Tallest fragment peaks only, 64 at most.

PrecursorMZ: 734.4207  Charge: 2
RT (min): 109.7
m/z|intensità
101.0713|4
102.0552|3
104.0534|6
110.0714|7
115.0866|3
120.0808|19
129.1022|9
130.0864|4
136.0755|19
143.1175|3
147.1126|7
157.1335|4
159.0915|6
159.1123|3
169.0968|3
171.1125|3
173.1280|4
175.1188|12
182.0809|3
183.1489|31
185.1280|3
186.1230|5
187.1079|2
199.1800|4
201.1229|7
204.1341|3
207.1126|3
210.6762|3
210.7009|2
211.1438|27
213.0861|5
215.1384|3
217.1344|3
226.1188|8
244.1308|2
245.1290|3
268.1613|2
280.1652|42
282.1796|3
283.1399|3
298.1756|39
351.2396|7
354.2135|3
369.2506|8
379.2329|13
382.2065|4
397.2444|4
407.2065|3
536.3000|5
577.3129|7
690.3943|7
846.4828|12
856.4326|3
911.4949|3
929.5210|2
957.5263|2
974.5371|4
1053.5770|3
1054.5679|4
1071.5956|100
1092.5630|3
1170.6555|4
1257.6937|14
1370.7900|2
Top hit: PLSVPQGVIGLMTR
Estimated probability: 99%
Modified residues: none
Molecular formula: C65H114N18O18S
Theoretical neutral mass: 1466.8279 Da
Precursor error: -0.7 ppm
Bond coverage: 10 of 13
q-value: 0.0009
Observed mass: 1466.827 Da
What each peak is: {"immonium Q": 101.0713, "immonium M": 104.0534, "internal-IG-28": 143.1175, "internal-SV-28": 159.1123, "internal-SV-18": 169.0968, "internal-IG": 171.1125, "internal-LS-28": 173.1280, "y1": 175.1188, "a2": 183.1489, "internal-SV": 187.1079, "internal-LS": 201.1229, "b2": 211.1438, "internal-LM-28": 217.1344, "internal-PQ": 226.1188, "internal-LM": 245.1290, "b3-18": 280.1652, "internal-PQG": 283.1399, "b3": 298.1756, "a4": 369.2506, "b4-18": 379.2329, "internal-VPQG": 382.2065, "b4": 397.2444, "y3": 407.2065, "y10^2": 536.3000, "y5": 577.3129, "y6": 690.3943, "y8": 846.4828, "y9-17": 957.5263, "y9": 974.5371, "y10-18": 1053.5770, "y10-17": 1054.5679, "y10": 1071.5956, "y11": 1170.6555, "y12": 1257.6937, "y13": 1370.7900}

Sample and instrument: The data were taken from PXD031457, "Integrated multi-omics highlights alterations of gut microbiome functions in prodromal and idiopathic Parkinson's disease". Recorded for this sample: organism: human gut metagenome; material: feces. The digesting enzyme was trypsin. Data were collected on Q Exactive HF.